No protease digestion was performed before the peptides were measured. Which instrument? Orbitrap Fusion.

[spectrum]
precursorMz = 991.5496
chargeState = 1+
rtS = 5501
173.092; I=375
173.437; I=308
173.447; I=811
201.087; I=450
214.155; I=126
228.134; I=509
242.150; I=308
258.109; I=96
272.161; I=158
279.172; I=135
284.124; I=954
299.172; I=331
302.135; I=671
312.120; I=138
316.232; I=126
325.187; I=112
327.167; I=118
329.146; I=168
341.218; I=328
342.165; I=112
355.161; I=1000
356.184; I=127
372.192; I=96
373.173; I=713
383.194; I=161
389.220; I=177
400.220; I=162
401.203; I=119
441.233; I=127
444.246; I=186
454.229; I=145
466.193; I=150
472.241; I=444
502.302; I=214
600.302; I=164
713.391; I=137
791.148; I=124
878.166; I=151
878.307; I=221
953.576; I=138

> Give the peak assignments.
279.172 y2 +FI, 201.087 b2 +AE, 302.135 b3 +T, 373.173 b4 +A, 472.241 b5 +V, 600.302 b6 +Q, 713.391 b7 +L, 502.302 y4-H2O, 355.161 b4-H2O, 454.229 b5-H2O, 173.092 a2, 444.246 a5, 272.161 int(TAV), 299.172 int(AVQ), 341.218 int(VQL), 389.220 int(QLF), 400.220 int(TAVQ), 401.203 int(ETAV)

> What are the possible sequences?
AETAVQLFI
Confidence in the match: very strong

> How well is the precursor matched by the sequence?
With a calculated m/z of 991.5459, the error comes to +3.8 ppm.

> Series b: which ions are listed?
b2, b3, b4, b5, b6 and b7.